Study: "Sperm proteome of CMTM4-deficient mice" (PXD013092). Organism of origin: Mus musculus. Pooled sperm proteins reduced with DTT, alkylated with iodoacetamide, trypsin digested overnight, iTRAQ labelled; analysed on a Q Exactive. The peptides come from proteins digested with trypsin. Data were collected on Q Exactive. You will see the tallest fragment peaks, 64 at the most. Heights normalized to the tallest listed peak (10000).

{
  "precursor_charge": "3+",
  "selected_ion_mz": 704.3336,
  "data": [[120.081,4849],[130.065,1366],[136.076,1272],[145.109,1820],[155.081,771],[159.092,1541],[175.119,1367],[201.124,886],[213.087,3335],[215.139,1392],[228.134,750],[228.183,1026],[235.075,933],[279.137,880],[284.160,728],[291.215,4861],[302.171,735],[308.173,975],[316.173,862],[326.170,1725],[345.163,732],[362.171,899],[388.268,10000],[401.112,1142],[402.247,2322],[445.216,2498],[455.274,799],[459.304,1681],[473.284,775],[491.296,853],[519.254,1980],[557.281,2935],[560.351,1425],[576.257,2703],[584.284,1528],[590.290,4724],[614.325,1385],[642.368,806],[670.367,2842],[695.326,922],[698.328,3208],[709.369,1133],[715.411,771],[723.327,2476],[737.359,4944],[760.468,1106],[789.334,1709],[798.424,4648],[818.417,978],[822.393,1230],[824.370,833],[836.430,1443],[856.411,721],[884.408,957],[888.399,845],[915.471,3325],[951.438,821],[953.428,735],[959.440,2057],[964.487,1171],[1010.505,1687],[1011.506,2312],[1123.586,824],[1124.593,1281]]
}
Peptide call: [+144.1021]-GGADMFVENMPGFPDNIR
Estimated probability: 99%
Not ruled out: none
Mods: an iTRAQ 4-plex tag on the N-terminus
Elemental formula: C89[13C]3H139N24[15N]O28S2
Monoisotopic mass: 2109.9734 Da
Matched intensity: 26%
Backbone bonds with an ion: 10 of 17
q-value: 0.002
Organism: Mus musculus
Order taken from the database: G1-D4, N9-M10, G12-F13, P14-D15, N16-I17
Peak labels: [(120.081, "immonium F"), (145.109, "tag ion"), (175.119, "y1"), (402.247, "y3"), (445.216, "b4"), (576.257, "b5"), (614.325, "y5"), (695.326, "a6"), (698.328, "precursor-18^3"), (723.327, "b6"), (818.417, "y7"), (822.393, "b7"), (915.471, "y8"), (951.438, "b8")]